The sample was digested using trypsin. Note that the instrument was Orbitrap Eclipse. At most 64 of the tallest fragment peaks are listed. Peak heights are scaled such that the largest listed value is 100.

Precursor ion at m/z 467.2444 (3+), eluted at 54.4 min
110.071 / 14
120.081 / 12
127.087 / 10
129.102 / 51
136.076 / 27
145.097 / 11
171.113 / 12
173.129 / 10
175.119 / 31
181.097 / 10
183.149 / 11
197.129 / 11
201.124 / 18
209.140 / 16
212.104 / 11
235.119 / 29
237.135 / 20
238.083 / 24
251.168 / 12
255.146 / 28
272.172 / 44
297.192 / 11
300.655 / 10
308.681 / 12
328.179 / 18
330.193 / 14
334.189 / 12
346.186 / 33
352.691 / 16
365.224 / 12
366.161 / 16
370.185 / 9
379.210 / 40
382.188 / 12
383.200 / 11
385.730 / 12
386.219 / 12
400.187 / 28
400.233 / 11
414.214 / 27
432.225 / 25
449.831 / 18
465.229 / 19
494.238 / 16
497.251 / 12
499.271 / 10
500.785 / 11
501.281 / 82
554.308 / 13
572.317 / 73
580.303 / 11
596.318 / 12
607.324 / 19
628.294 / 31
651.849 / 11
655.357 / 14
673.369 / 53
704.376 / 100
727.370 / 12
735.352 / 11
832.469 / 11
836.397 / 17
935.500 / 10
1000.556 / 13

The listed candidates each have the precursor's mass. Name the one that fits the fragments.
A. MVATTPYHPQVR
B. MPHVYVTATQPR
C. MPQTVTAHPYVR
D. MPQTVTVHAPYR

B, which is MPHVYVTATQPR. Count of matched b and y ions: 2 for A, 11 for B, 1 for C and 1 for D.

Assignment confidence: high, 99%
Assigned peaks:
501.281,y4
572.317,y5
673.369,y6
272.172,y2
628.294,b5
175.119,y1
255.146,y2-NH3
136.076,immonium Y
465.229,b4
328.179,y6-H2O++
366.161,b3
655.357,y6-H2O
110.071,immonium H
554.308,y5-H2O
334.189,internal-PHV
727.370,b6
596.318,internal-PHVYV
497.251,internal-PHVY
400.233,y3
935.500,y8
499.271,internal-HVYV
Probably co-isolated: PTSNPAKPLDGFR, charge 3, m/z 467.25; its peaks: y3 379.210, b4 400.187, y4 494.238, y5 607.324, y6 704.376, y7 832.469, y9 1000.556